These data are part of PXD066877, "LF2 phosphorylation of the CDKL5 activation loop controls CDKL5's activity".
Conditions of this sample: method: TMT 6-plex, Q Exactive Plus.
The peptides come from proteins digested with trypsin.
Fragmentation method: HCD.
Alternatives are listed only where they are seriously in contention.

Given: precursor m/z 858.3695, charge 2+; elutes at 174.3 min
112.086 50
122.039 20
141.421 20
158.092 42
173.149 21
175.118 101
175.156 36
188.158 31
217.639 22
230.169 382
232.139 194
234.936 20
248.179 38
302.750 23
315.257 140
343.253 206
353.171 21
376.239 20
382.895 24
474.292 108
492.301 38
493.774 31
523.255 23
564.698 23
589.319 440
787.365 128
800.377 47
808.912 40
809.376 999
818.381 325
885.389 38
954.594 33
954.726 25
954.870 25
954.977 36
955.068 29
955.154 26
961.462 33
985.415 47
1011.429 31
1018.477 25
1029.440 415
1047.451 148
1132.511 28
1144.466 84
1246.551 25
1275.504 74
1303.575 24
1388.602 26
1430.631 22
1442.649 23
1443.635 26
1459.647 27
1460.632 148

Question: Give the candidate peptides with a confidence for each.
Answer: [TMT6plex]-LMDGSGGGGGGGGGGT[Phospho]GR (secure, 99%)

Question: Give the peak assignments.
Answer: 175.118 (y1); 232.139 (y2); 343.253 (b1); 474.292 (b2); 589.319 (b3); 961.462 (b9); 1018.477 (b10); 1132.511 (b12); 1246.551 (b14); 1303.575 (b15); 158.092 (y1-NH3); 885.389 (y13-H3PO4); 1029.440 (y15-H3PO4); 1144.466 (y16-H3PO4); 1275.504 (y17-H3PO4); 1443.635 (b17-H3PO4); 315.257 (a1); 809.376 (precursor-H3PO4++); 112.086 (Imm-R-NH3); 230.169 (whole tag)

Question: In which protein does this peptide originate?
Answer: Uncharacterized protein (CHLRE_03g161550v5, A8IFZ1), residues 927 to 944.

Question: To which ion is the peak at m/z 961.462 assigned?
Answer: It is b9 at m/z 961.462: the first 9 residues (LMDGSGGGG), charge 1+.

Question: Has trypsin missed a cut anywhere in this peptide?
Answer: No missed sites.

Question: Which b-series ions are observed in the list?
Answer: b1, b2, b3, b9, b10, b12, b14 and b15.